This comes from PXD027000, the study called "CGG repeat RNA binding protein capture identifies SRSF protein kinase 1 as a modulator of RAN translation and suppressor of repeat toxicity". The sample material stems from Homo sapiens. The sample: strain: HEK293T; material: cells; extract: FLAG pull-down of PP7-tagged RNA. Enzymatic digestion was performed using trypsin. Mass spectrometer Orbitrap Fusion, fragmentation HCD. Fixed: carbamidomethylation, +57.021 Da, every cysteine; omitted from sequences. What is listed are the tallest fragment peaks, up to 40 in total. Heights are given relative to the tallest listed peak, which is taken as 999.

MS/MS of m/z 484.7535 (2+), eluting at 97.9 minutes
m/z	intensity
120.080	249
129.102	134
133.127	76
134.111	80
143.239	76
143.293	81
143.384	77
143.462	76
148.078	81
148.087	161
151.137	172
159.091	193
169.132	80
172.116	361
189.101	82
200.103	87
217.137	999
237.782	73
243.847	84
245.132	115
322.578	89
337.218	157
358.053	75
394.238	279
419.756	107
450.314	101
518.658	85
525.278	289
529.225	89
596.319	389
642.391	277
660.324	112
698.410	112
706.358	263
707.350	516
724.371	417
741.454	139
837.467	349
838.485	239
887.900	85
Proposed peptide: MLQAMGWK(+4), very strong
Modifications: a SILAC label on K8; Chemical formula: C43H65[2H]4N11O10S2; Calculated mass: 967.4921 Da; Mass error: +0.3 ppm; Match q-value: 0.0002; Species: Homo sapiens; Order not fixed by the main ion series: none
Peak labels:
151.137 → y1
337.218 → y2
394.238 → y3
525.278 → y4
596.319 → y5
724.371 → y6
837.467 → y7
245.132 → b2
133.127 → y1-H2O
134.111 → y1-NH3
707.350 → y6-NH3
217.137 → a2
200.103 → internal-QA
159.091 → immonium W